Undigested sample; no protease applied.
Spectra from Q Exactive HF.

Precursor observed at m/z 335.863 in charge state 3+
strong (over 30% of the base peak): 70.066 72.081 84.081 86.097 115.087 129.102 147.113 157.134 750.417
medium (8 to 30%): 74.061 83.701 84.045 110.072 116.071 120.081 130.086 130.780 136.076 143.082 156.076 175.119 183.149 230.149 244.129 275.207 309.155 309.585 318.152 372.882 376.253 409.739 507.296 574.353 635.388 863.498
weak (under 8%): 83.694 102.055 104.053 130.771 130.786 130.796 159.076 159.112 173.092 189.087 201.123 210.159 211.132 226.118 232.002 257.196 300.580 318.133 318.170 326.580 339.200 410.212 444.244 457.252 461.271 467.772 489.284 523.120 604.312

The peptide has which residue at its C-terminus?
K (lysine).

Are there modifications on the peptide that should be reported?
No modification to report.

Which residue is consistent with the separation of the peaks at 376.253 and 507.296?
The interval measures 131.043 and matches methionine (M), residue mass 131.040.

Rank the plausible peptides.
AAIDKMTKK
Certainty: 0.99

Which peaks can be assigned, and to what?
y1++ = 74.061; imm K-NH3 = 84.081; imm L/I = 86.097; imm M = 104.053; a2+ = 115.087; y1-H2O+ = 129.102; y1-NH3+ = 130.086; b2+ = 143.082; y1+ = 147.113; y2-H2O+ = 257.196; y2+ = 275.207; y3+ = 376.253; y8++ = 467.772; y4-H2O+ = 489.284; y4+ = 507.296; y5+ = 635.388; y6+ = 750.417; y7+ = 863.498

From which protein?
Selenocysteine-specific elongation factor (EEFSEC, P57772), residues 158 to 166.